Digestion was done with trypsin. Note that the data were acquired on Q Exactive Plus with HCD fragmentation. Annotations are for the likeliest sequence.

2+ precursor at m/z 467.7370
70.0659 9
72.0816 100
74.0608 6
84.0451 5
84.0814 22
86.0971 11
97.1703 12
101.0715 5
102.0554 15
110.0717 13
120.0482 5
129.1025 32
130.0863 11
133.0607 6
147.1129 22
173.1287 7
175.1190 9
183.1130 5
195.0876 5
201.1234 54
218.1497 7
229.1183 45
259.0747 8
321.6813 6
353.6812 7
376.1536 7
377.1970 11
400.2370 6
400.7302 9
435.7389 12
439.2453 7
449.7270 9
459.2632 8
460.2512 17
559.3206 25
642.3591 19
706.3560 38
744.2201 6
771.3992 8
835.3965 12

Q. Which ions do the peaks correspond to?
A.
ion	m/z
y1	147.11
y2	218.15
y4	460.25
y5	559.32
y6	706.36
y6^2+	353.68
y7	835.40
b2	229.12
b3	376.15
y1-H2O	129.10
y1-NH3	130.09
y6-CH4SO	642.36
y6-CH4SO^2+	321.68
y7-CH4SO	771.40
a2	201.12
precursor-CH4SO^2+	435.74
Imm-V	72.08
Imm-E-H2O	84.05
Imm-K-NH3	84.08
Imm-Q	101.07
Imm-E	102.06

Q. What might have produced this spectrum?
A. VEM(ox)VNQAK (confident, 99%)

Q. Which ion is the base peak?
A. The ion at m/z 72.0816 is Imm-V, corresponding to the immonium ion of valine.

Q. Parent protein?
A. phosphatidylinositol 3-kinase (Pi3K92E, H1ZY88), residues 72 to 79.

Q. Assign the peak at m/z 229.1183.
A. Peak m/z 229.1183 -> b2: the first 2 residues (VE), charge 1+.